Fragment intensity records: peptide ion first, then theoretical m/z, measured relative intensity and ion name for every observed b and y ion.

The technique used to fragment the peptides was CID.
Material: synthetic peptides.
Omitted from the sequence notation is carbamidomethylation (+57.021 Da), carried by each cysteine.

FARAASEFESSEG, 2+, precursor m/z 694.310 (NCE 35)
```text
205.0819, 2 (y2);
292.1139, 9 (y3);
375.2139, 7 (b3);
379.1460, 16 (y4);
446.2510, 4 (b4);
505.2405, 11 (b9^2);
508.1885, 12 (y5);
517.2881, 21 (b5);
548.7565, 18 (b10^2);
585.2571, 4 (y11^2);
592.2725, 21 (b11^2);
604.3202, 19 (b6);
620.7756, 5 (y12^2);
655.2570, 21 (y6);
656.7938, 100 (b12^2);
733.3628, 37 (b7);
784.2996, 7 (y7);
871.3316, 14 (y8);
880.4312, 35 (b8);
942.3687, 2 (y9);
1009.4738, 67 (b9);
1013.4058, 4 (y10);
1096.5059, 40 (b10);
1169.5070, 2 (y11);
1183.5378, 30 (b11)
```

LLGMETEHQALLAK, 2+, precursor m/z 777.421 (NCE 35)
```text
284.1969, 7 (b3);
331.2340, 24 (y3);
390.7400, 2 (y7^2);
415.2374, 3 (b4);
444.3181, 10 (y4);
456.2182, 1 (b8^2);
505.7851, 5 (y9^2);
515.3552, 10 (y5);
544.2800, 5 (b5);
555.7661, 6 (b10^2);
570.3064, 8 (y10^2);
612.3081, 12 (b11^2);
635.8267, 16 (y11^2);
643.4138, 19 (y6);
645.3276, 6 (b6);
664.3373, 100 (y12^2);
668.8501, 4 (b12^2);
704.3687, 6 (b13^2);
720.8794, 36 (y13^2);
780.4727, 2 (y7);
909.5153, 18 (y8);
911.4291, 16 (b8);
1010.5629, 47 (y9);
1039.4877, 12 (b9);
1110.5248, 23 (b10);
1139.6055, 26 (y10);
1223.6089, 37 (b11);
1270.6460, 3 (y11);
1327.6675, 21 (y12);
1336.6930, 28 (b12);
1407.7301, 23 (b13)
```

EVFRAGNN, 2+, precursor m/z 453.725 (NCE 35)
```text
133.0608, 14 (y1);
229.1183, 19 (b2);
247.1037, 29 (y2);
304.1252, 57 (y3);
330.6768, 10 (b6^2);
339.6695, 19 (y6^2);
375.1623, 81 (y4);
376.1867, 29 (b3);
387.6983, 24 (b7^2);
389.2037, 14 (y7^2);
531.2634, 48 (y5);
532.2878, 19 (b4);
603.3250, 5 (b5);
660.3464, 10 (b6);
678.3318, 100 (y6);
774.3893, 10 (b7);
777.4002, 33 (y7)
```

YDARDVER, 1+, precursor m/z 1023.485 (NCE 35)
```text
403.2299, 2 (y3);
506.2358, 2 (b4);
518.2569, 6 (y4);
621.2627, 6 (b5);
720.3311, 4 (b6);
745.3951, 65 (y6);
849.3737, 100 (b7)
```

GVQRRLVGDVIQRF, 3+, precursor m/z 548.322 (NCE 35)
```text
299.1826, 4 (b5^2);
433.7696, 1 (b8^2);
441.2568, 3 (b4);
450.2459, 4 (y3);
491.2831, 100 (b9^2);
563.3300, 9 (y4);
597.3580, 15 (b5);
601.8538, 1 (y10^2);
661.3886, 15 (b12^2);
662.3984, 37 (y5);
739.4391, 4 (b13^2);
777.4254, 3 (y6);
834.4468, 9 (y7);
933.5153, 1 (y8)
```

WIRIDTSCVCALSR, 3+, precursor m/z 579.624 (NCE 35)
```text
175.1190, 2 (y1);
262.1510, 18 (y2);
300.1707, 2 (b2);
303.6550, 19 (y5^2);
353.1892, 10 (y6^2);
375.2350, 23 (y3);
393.2189, 2 (b6^2);
433.2046, 21 (y7^2);
436.7349, 6 (b7^2);
446.2722, 37 (y4);
456.2718, 3 (b3);
476.7206, 4 (y8^2);
516.7502, 28 (b8^2);
527.2444, 4 (y9^2);
566.2844, 45 (b9^2);
569.3558, 4 (b4);
606.3028, 100 (y5);
641.2999, 2 (y11^2);
646.2997, 20 (b10^2);
681.8183, 22 (b11^2);
684.3828, 5 (b5);
705.3712, 35 (y6);
719.3505, 19 (y12^2);
738.3604, 21 (b12^2);
775.8925, 3 (y13^2);
781.8763, 8 (b13^2);
785.4304, 6 (b6);
865.4019, 12 (y7);
872.4625, 11 (b7);
952.4339, 1 (y8);
1032.4932, 11 (b8);
1131.5615, 9 (b9)
```

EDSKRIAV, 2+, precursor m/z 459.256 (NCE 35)
```text
189.1234, 4 (y2);
245.0768, 2 (b2);
293.7054, 1 (y5^2);
337.2214, 100 (y6^2);
365.1981, 2 (b6^2);
394.7349, 18 (y7^2);
400.7167, 48 (b7^2);
586.4035, 4 (y5);
616.3049, 2 (b5);
673.4355, 10 (y6);
729.3890, 2 (b6);
800.4261, 5 (b7)
```

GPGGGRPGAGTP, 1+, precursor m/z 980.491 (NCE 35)
```text
326.1459, 6 (b5);
482.2470, 62 (b6);
499.2511, 20 (y6);
636.3212, 2 (b8);
655.3522, 5 (y7);
707.3583, 8 (b9);
712.3737, 2 (y8);
764.3798, 14 (b10);
769.3951, 23 (y9);
826.4166, 100 (y10);
865.4275, 56 (b11);
923.4694, 3 (y11)
```

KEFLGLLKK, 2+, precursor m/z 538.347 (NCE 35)
```text
258.1448, 10 (b2);
275.2078, 10 (y2);
388.2918, 15 (y3);
405.2133, 5 (b3);
465.2946, 20 (b8^2);
474.2999, 29 (y8^2);
501.3759, 10 (y4);
518.2973, 12 (b4);
558.3973, 32 (y5);
671.4814, 24 (y6);
688.4028, 17 (b6);
801.4869, 56 (b7);
818.5499, 83 (y7);
929.5818, 80 (b8);
947.5924, 100 (y8)
```

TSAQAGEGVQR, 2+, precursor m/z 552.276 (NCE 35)
```text
175.1190, 7 (y1);
189.0870, 6 (b2);
260.1241, 4 (b3);
303.1775, 15 (y2);
388.1827, 19 (b4);
402.2459, 4 (y3);
422.7172, 17 (y8^2);
458.2358, 42 (y9^2);
459.2674, 73 (y4);
501.7518, 6 (y10^2);
516.2413, 3 (b6);
588.3100, 14 (y5);
645.3315, 100 (y6);
702.3053, 1 (b8);
716.3686, 65 (y7);
801.3737, 8 (b9);
844.4272, 20 (y8);
915.4643, 11 (y9);
929.4323, 9 (b10)
```

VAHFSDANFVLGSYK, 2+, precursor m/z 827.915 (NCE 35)
```text
308.1717, 11 (b3);
310.1761, 2 (y2);
397.2082, 1 (y3);
454.2296, 7 (y4);
455.2401, 9 (b4);
542.2722, 3 (b5);
567.3137, 11 (y5);
657.2991, 6 (b6);
666.3821, 4 (y6);
728.3362, 6 (b7);
742.8621, 100 (y13^2);
754.8621, 2 (b14^2);
778.3806, 10 (y14^2);
813.4505, 5 (y7);
842.3792, 3 (b8);
927.4935, 7 (y8);
989.4476, 5 (b9);
998.5306, 12 (y9);
1088.5160, 10 (b10);
1113.5575, 11 (y10);
1200.5895, 43 (y11);
1201.6000, 27 (b11);
1258.6215, 2 (b12);
1345.6536, 2 (b13);
1347.6580, 30 (y12);
1508.7168, 2 (b14)
```

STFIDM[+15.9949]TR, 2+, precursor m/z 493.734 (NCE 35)
```text
189.0870, 11 (b2);
276.1666, 5 (y2);
336.1554, 12 (b3);
399.6944, 100 (y6^2);
423.2020, 6 (y3);
449.2395, 16 (b4);
450.2182, 8 (y7^2);
538.2290, 53 (y4);
564.2664, 4 (b5);
651.3130, 47 (y5);
711.3018, 3 (b6);
798.3815, 56 (y6);
812.3495, 1 (b7)
```

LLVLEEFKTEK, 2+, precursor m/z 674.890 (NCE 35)
```text
227.1754, 23 (b2);
276.1554, 2 (y2);
326.2438, 18 (b3);
377.2031, 16 (y3);
439.3279, 3 (b4);
455.7295, 7 (y7^2);
505.2980, 9 (y4);
512.2715, 15 (y8^2);
561.8057, 100 (y9^2);
568.3705, 4 (b5);
618.3477, 24 (y10^2);
652.3665, 24 (y5);
697.4131, 5 (b6);
781.4091, 33 (y6);
844.4815, 9 (b7);
910.4517, 62 (y7);
972.5764, 5 (b8);
1023.5357, 68 (y8);
1073.6241, 5 (b9);
1122.6041, 43 (y9);
1202.6667, 10 (b10)
```